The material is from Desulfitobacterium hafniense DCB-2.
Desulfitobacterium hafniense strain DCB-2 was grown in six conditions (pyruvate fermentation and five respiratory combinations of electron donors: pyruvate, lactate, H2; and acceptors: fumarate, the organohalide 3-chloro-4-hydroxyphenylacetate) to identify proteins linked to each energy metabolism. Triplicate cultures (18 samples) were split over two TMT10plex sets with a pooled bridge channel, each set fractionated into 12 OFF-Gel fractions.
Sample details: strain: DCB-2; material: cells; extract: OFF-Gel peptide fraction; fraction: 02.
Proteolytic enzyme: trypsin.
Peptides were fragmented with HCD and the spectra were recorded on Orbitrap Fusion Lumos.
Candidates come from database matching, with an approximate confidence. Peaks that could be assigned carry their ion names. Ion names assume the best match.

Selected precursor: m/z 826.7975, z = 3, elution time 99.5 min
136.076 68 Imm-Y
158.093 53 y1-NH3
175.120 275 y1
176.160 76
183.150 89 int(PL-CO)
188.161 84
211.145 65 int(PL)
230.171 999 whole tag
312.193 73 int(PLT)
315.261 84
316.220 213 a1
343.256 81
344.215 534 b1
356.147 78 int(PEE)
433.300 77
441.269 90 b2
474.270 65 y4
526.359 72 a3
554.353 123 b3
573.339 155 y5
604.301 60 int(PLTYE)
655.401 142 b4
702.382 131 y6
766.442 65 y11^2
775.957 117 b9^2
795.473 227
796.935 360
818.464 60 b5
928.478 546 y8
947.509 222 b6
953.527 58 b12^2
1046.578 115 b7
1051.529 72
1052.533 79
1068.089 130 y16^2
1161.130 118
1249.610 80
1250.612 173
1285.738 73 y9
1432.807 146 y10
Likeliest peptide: (+229.16)-NPLTYEVFK(+229.16)PEEVGLER
Assignment confidence: 0.99
Mass error: +5.4 ppm
Share of listed intensity explained: 76%
Cleavages seen: 13 of 16
Protein match: Homocitrate synthase (Dhaf_1522, B8FP49)
Position in protein: 297-313
Protein's organism: Desulfitobacterium hafniense